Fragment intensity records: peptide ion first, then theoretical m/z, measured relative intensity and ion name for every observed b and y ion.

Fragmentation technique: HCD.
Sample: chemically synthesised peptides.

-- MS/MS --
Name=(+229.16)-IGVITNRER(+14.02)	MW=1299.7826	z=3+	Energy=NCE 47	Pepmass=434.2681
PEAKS
189.13;48.0 <y1>
237.64;1.0 <y3^2>
294.66;2.0 <y4^2>
318.18;10.0 <y2>
343.25;27.0 <b1>
400.28;100.0 <b2>
401.73;2.0 <y6^2>
479.78;3.0 <y8^2>
499.34;34.0 <b3>
612.43;3.0 <b4>
689.37;1.0 <y5>

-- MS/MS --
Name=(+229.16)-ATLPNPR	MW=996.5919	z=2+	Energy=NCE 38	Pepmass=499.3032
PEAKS
175.12;37.5 <y1>
272.17;32.3 <y2>
301.21;22.9 <b1>
402.26;32.3 <b2>
483.27;22.9 <y4>
515.34;100.0 <b3>
596.35;7.3 <y5>
612.39;4.2 <b4>
697.40;26.0 <y6>
726.43;61.5 <b5>

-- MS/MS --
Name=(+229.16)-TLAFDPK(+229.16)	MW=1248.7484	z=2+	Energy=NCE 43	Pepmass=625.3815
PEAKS
331.22;24.0 <b1>
376.28;12.0 <y1>
444.30;17.0 <b2>
473.33;100.0 <y2>
515.34;17.0 <b3>
588.36;2.0 <y3>
662.41;5.0 <b4>
735.42;2.0 <y4>
777.43;27.0 <b5>
806.46;2.0 <y5>

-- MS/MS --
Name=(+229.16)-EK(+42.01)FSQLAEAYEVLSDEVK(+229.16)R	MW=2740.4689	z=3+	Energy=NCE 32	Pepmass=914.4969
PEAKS
175.12;38.0 <y1>
316.23;26.0 <y3^2>
359.21;43.0 <b1>
380.75;100.0 <y4^2>
446.24;12.0 <b5^2>
502.78;49.0 <b6^2>
529.32;38.0 <b2>
538.30;64.0 <b7^2>
587.85;36.0 <y8^2>
602.82;44.0 <b8^2>
638.34;37.0 <b9^2>
652.37;17.0 <y9^2>
676.39;36.0 <b3>
733.91;16.0 <y10^2>
769.42;34.0 <y11^2>
833.95;15.0 <y12^2>
891.48;46.0 <b5>
926.01;23.0 <y14^2>
962.55;42.0 <y6>
1004.56;33.0 <b6>
1033.55;23.0 <y16^2>
1075.60;52.0 <b7>
1192.14;15.0 <y18^2>
1204.64;31.0 <b8>
1275.68;23.0 <b9>
1284.19;16.0 <b18^2>
1303.74;21.0 <y9>

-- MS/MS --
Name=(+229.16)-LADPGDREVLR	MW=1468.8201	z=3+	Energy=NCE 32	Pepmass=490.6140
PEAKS
175.12;4.0 <y1>
336.71;5.0 <y5^2>
343.25;2.0 <b1>
414.29;2.0 <b2>
471.26;100.0 <y8^2>
516.31;1.0 <y4>
529.32;49.0 <b3>

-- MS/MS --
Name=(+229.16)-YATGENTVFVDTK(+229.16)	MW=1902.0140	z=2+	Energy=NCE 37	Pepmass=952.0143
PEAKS
376.28;28.0 <y1>
393.23;50.0 <b1>
464.27;35.0 <b2>
477.32;100.0 <y2>
565.32;19.0 <b3>
592.35;29.0 <y3>
622.34;11.0 <b4>
691.42;17.0 <y4>
751.38;21.0 <b5>
838.49;31.0 <y5>
865.43;22.0 <b6>
937.56;8.0 <y6>
966.47;30.0 <b7>
1038.60;7.0 <y7>
1065.54;20.0 <b8>
1152.65;5.0 <y8>
1212.61;14.0 <b9>
1281.69;2.0 <y9>
1311.68;6.0 <b10>
1338.71;5.0 <y10>
1426.71;10.0 <b11>
1439.76;5.0 <y11>
1510.80;4.0 <y12>

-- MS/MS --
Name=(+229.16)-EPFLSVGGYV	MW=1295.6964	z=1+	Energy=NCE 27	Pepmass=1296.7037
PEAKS
359.21;90.0 <b1>
395.19;2.0 <y4>
456.27;7.0 <b2>
494.26;2.0 <y5>
581.29;5.0 <y6>
603.33;41.0 <b3>
694.38;5.0 <y7>
716.42;94.0 <b4>
803.45;84.0 <b5>
902.52;100.0 <b6>
938.50;91.0 <y9>
959.54;44.0 <b7>
1016.56;39.0 <b8>
1179.62;63.0 <b9>

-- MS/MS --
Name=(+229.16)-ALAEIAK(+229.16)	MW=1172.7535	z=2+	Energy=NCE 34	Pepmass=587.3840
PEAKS
301.21;88.0 <b1>
376.28;62.0 <y1>
414.29;71.0 <b2>
447.31;67.0 <y2>
485.33;48.0 <b3>
560.40;71.0 <y3>
614.37;100.0 <b4>
689.44;56.0 <y4>
727.46;55.0 <b5>
760.48;86.0 <y5>
798.49;35.0 <b6>
873.56;74.0 <y6>

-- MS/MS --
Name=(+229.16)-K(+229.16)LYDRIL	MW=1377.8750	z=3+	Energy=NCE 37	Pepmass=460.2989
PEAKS
132.10;12.0 <y1>
245.19;6.0 <y2>
294.22;22.0 <b1^2>
350.76;24.0 <b2^2>
401.29;44.0 <y3>
432.29;23.0 <b3^2>
489.80;100.0 <b4^2>
516.31;11.0 <y4>
567.86;5.0 <b5^2>
679.38;15.0 <y5>
792.46;17.0 <y6>

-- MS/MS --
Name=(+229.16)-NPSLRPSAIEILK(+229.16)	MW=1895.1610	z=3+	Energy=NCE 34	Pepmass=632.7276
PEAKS
344.21;75.0 <b1>
376.28;52.5 <y1>
399.25;65.0 <b5^2>
489.36;50.0 <y2>
491.29;5.0 <b7^2>
526.81;7.5 <b8^2>
528.30;7.5 <b3>
550.35;5.0 <y8^2>
583.35;15.0 <b9^2>
602.44;40.0 <y3>
628.40;5.0 <y9^2>
641.38;10.0 <b4>
647.87;55.0 <b10^2>
684.94;2.5 <y10^2>
704.41;20.0 <b11^2>
731.49;37.5 <y4>
760.95;17.5 <b12^2>
776.98;100.0 <y12^2>
844.57;12.5 <y5>
915.61;5.0 <y6>
1099.69;25.0 <y8>
1294.73;2.5 <b10>

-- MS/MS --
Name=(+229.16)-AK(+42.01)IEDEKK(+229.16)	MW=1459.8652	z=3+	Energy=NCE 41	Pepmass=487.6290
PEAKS
236.16;15.0 <b2^2>
252.69;6.0 <y2^2>
301.21;19.0 <b1>
357.22;3.0 <b4^2>
374.72;6.0 <y4^2>
376.28;100.0 <y1>
439.25;3.0 <y5^2>
471.31;89.0 <b2>
504.37;26.0 <y2>
584.40;22.0 <b3>
633.41;14.0 <y3>
713.44;17.0 <b4>
748.44;12.0 <y4>
828.47;22.0 <b5>
877.48;8.0 <y5>
957.51;4.0 <b6>
990.57;3.0 <y6>

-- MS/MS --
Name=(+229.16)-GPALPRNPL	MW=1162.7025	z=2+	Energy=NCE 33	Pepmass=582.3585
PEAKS
229.15;53.0 <y2>
287.19;34.0 <b1>
343.20;11.0 <y3>
411.26;76.0 <b6^2>
455.28;13.0 <b3>
468.28;100.0 <b7^2>
499.30;2.0 <y4>
516.81;8.0 <b8^2>
596.35;27.0 <y5>
709.44;3.0 <y6>
780.47;3.0 <y7>
821.52;7.0 <b6>
877.53;31.0 <y8>